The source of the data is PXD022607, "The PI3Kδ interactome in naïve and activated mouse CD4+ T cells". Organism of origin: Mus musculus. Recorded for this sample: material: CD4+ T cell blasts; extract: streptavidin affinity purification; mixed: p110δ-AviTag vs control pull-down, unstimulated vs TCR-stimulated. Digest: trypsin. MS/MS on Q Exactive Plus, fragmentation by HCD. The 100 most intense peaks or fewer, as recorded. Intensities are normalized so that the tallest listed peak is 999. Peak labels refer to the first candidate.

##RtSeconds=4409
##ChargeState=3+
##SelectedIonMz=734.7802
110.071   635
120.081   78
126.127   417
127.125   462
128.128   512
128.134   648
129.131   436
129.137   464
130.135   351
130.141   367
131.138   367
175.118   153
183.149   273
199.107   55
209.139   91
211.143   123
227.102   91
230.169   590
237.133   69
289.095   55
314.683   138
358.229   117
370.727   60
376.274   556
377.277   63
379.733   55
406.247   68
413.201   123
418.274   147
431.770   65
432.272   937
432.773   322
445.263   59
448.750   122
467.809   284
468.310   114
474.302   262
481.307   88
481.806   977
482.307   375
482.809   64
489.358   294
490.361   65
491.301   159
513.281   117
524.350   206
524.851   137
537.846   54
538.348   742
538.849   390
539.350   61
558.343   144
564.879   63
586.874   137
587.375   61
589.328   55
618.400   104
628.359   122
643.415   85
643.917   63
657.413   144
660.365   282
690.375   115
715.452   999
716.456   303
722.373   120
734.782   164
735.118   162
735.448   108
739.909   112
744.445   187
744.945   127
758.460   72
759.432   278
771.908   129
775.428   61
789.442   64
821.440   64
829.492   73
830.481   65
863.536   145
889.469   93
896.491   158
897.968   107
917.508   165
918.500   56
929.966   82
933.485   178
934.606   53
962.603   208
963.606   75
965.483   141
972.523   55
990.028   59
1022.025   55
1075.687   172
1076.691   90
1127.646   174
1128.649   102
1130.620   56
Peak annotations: {"376.274": "y_1", "489.358": "y_2", "618.400": "y_3", "715.452": "y_4", "358.229": "y_4++", "830.481": "y_5", "917.508": "y_6", "1127.646": "y_8", "863.536": "b_3", "432.272": "b_3++", "962.603": "b_4", "481.806": "b_4++", "1075.687": "b_5", "538.348": "b_5++", "586.874": "b_6++", "643.415": "b_7++", "744.445": "b_9++", "934.606": "a_4", "734.782": "parent+++", "183.149": "int(IP-CO)", "199.107": "int(PE-CO)", "211.143": "int(IP)", "227.102": "int(PE)", "413.201": "int(PISD)", "120.081": "imm F", "230.169": "intact tag", "126.127": "reporter", "127.125": "reporter", "128.128": "reporter", "128.134": "reporter", "129.131": "reporter", "129.137": "reporter", "130.135": "reporter", "130.141": "reporter", "131.138": "reporter", "377.277": "y_1 iso1", "432.773": "b_3++ iso1", "482.307": "b_4++ iso1", "482.809": "b_4++ iso2", "490.361": "y_2 iso1", "538.849": "b_5++ iso1", "539.350": "b_5++ iso2", "587.375": "b_6++ iso1", "643.917": "b_7++ iso1", "716.456": "y_4 iso1", "735.118": "parent+++ iso1", "735.448": "parent+++ iso2", "744.945": "b_9++ iso1", "963.606": "b_4 iso1", "1076.691": "b_5 iso1", "1128.649": "y_8 iso1"}
Rank 1: [TMT6plex]-FK[TMT6plex]EVIPISDPELK[TMT6plex] (prob. 99%)
Modified residues: a TMT 6/10/11-plex tag on the N-terminus, a TMT 6/10/11-plex tag on K2 and a TMT 6/10/11-plex tag on K13; Chemical formula: C95[13C]12H175N18[15N]3O27; Monoisotopic mass: 2201.3280 Da; Error: -4.2 ppm; Matched intensity: 70%; Protein: Serine/threonine-protein phosphatase 4 regulatory subunit 3A (Ppp4r3a, Q6P2K6); Taxon: Mus musculus; Precursor neutral mass: 2201.319 Da; Stretches of unproven order: F1-E3